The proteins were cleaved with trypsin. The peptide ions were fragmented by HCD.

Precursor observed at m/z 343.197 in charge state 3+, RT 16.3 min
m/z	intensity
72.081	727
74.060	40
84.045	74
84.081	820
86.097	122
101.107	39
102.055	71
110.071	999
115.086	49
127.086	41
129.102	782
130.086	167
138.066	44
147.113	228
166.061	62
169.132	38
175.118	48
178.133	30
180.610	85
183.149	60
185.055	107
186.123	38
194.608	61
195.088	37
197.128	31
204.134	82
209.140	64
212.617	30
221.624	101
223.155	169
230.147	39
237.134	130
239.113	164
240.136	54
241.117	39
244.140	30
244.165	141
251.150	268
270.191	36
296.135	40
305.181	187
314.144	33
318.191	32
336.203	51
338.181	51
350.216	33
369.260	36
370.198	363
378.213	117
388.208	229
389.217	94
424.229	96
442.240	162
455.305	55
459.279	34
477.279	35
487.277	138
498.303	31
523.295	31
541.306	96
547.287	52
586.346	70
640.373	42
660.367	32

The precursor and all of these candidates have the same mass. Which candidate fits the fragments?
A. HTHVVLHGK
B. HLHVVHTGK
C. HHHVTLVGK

Option: B; peptide: HLHVVHTGK. Matched b and y ions per candidate: 4 for A, 15 for B and 4 for C.

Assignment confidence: 0.99
Peak annotations: 147.113 (y1); 74.060 (y1++); 204.134 (y2); 305.181 (y3); 442.240 (y4); 221.624 (y4++); 541.306 (y5); 640.373 (y6); 389.217 (y7++); 251.150 (b2); 388.208 (b3); 194.608 (b3++); 487.277 (b4); 244.140 (b4++); 586.346 (b5); 129.102 (y1-H2O); 130.086 (y1-NH3); 186.123 (y2-H2O); 424.229 (y4-H2O); 212.617 (y4-H2O++); 523.295 (y5-H2O); 370.198 (b3-H2O); 223.155 (a2); 459.279 (a4); 209.140 (internal HV-CO); 237.134 (internal HV); 239.113 (internal HT); 296.135 (internal HTG); 336.203 (internal HVV); 338.181 (internal VHT); 350.216 (internal LHV); 72.081 (imm(V)); 84.081 (imm(K-NH3)); 86.097 (imm(L/I)); 101.107 (imm(K)); 110.071 (imm(H))